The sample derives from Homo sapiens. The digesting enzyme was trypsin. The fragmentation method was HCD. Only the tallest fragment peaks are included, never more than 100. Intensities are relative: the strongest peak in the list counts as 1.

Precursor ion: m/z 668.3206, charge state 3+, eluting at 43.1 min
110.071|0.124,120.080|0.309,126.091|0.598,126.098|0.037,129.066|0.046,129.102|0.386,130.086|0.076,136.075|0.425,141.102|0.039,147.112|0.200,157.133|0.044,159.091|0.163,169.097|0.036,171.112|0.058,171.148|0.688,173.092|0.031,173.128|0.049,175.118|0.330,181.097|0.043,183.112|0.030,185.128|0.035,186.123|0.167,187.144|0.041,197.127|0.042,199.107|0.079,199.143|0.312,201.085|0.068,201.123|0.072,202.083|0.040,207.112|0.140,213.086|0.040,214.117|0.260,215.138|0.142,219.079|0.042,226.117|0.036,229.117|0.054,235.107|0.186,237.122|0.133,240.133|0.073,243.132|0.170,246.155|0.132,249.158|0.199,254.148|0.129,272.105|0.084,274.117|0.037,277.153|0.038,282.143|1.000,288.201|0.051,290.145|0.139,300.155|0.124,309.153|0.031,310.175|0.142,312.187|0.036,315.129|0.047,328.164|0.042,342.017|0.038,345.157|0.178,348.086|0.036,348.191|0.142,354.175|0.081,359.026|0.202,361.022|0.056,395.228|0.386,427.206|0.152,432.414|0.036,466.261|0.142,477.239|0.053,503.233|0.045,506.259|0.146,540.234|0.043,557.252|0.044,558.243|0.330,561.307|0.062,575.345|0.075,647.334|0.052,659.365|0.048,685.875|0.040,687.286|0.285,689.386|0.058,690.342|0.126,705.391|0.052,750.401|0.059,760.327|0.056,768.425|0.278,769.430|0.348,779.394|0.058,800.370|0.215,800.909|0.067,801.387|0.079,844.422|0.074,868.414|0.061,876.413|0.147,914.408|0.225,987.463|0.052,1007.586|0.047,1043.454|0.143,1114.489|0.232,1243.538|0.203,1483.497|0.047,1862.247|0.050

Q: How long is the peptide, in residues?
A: 16 amino acid residues.

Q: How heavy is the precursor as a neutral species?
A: That works out to 2001.940 Da: (m/z − 1.00728) × 3.

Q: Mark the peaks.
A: 175.118: y1 | 290.145: y2 | 427.206: y3 | 558.243: y4 | 687.286: y5 | 800.370: y6 | 914.408: y7 | 1043.454: y8 | 1114.489: y9 | 1243.538: y10 | 300.155: b2 | 647.334: b5 | 540.234: y4-H2O | 282.143: b2-H2O | 395.228: b3-H2O | 466.261: b4-H2O | 315.129: AEN internal | 348.191: IAY internal | 110.071: imm H | 136.075: imm Y

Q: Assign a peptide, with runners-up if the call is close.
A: (+42.01)-EKIAYLEAENLEMHDR, probability 98%

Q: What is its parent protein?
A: Tuftelin (TUFT1, Q9NNX1), residues 328 to 343.

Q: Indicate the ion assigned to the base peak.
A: You are looking at b2-H2O at m/z 282.143, which corresponds to the first 2 residues (EK), charge 1+ after loss of water.

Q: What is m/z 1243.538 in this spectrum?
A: The m/z 1243.538 peak is y10, meaning the last 10 residues (EAENLEMHDR), charge 1+.